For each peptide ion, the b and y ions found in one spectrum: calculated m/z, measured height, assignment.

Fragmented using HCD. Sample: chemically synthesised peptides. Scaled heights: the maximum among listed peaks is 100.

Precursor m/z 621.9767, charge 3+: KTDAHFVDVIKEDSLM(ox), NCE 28
166.053 100 y1
277.140 7 b5++
279.137 7 y2
350.674 22 b6++
400.208 7 b7++
457.722 19 b8++
507.256 13 b9++
553.273 19 b5
563.798 4 b10++
692.367 6 b12++
700.341 10 b6
738.334 12 y6
749.880 5 b13++
793.396 13 b14++
799.410 7 b7
849.938 28 b15++
851.418 13 y7
868.414 12 y15++
914.437 7 b8
950.486 6 y8
1013.505 8 b9
1065.513 16 y9
1126.589 11 b10

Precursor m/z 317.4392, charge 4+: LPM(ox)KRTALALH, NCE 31
156.077 100 y1
170.603 1 y3++
211.144 1 b2
269.161 12 y2
340.198 12 y3
385.222 14 y10+++
391.238 2 y7++
407.734 7 b7++
453.282 2 y4
455.285 11 y8++
464.276 1 b8++
499.794 2 b9++
524.319 1 y5
528.803 4 y9++
814.460 1 b7

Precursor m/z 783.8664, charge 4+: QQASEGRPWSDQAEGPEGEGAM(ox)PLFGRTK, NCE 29
147.113 3 y1
248.160 2 y2
257.124 20 b2
304.679 2 y5++
328.162 7 b3
404.262 2 y3
409.748 31 y7++
461.283 23 y4
483.266 13 y8++
502.585 11 y14+++
518.784 3 y9++
521.593 4 y15+++
547.295 15 y10++
588.286 1 y17+++
608.352 29 y5
611.816 6 y11++
621.779 3 b11++
640.327 20 y12++
685.808 2 b12++
704.848 6 y13++
753.375 26 y14++
757.359 3 b7
781.885 54 y15++
785.848 4 b14++
792.702 3 y22+++
818.488 100 y7
846.406 22 y16++
863.743 12 y24+++
881.925 18 y17++
906.757 8 y25+++
927.406 3 b17++
935.768 15 y26+++
945.954 6 y18++
959.447 23 y27+++
965.524 11 y8
1003.468 4 y19++
1036.561 2 y9
1084.467 2 b21++
1093.582 6 y10
1222.625 2 y11
1279.646 4 y12

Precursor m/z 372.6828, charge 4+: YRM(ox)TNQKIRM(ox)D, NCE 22
134.045 7 y1
234.107 28 b3++
275.636 7 y4++
320.172 30 b2
339.684 23 y5++
341.175 10 y8+++
341.652 15 b5++
403.217 9 b9+++
403.713 49 y6++
437.181 33 y3
442.220 100 y10+++
452.229 37 b10+++
460.735 98 y7++
467.207 20 b3
511.258 35 y8++
550.265 36 y4
568.255 11 b4
584.776 7 y9++
678.360 10 y5

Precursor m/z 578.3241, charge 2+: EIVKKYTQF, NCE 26
166.086 22 y1
243.134 73 b2
294.145 20 y2
342.202 17 b3
395.193 12 y3
407.727 6 y6++
457.261 78 y7++
495.785 49 b8++
513.803 36 y8++
558.256 5 y4
598.392 6 b5
686.351 39 y5
761.456 13 b6
814.446 64 y6
862.503 18 b7
913.514 100 y7
990.562 6 b8

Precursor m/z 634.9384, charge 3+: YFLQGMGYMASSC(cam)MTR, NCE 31
175.119 34 y1
311.139 38 b2
407.207 20 y3
424.223 6 b3
472.193 6 y8++
567.238 24 y4
654.270 43 y5
741.302 88 y6
797.365 18 b7
812.339 100 y7
943.379 35 y8
960.428 22 b8

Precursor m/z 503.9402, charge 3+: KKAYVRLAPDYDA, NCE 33
129.102 30 b2++
205.082 32 y2
246.152 1 b4++
257.197 9 b2
328.234 3 b3
368.145 1 y3
373.737 1 b6++
430.279 2 b7++
465.798 28 b8++
491.298 2 b4
514.324 3 b9++
571.838 100 b10++
580.225 1 y5
590.366 1 b5
653.369 29 b11++
710.883 24 b12++
746.467 1 b6
859.551 1 b7
1142.668 4 b10

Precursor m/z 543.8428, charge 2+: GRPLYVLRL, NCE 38
132.102 5 y1
214.130 48 b2
288.203 6 y2
343.703 2 b6++
401.287 5 y3
424.267 7 b4
437.281 10 y7++
478.295 9 b8++
500.355 11 y4
515.332 2 y8++
587.330 27 b5
663.419 43 y5
686.398 37 b6
776.503 23 y6
799.482 21 b7
873.556 100 y7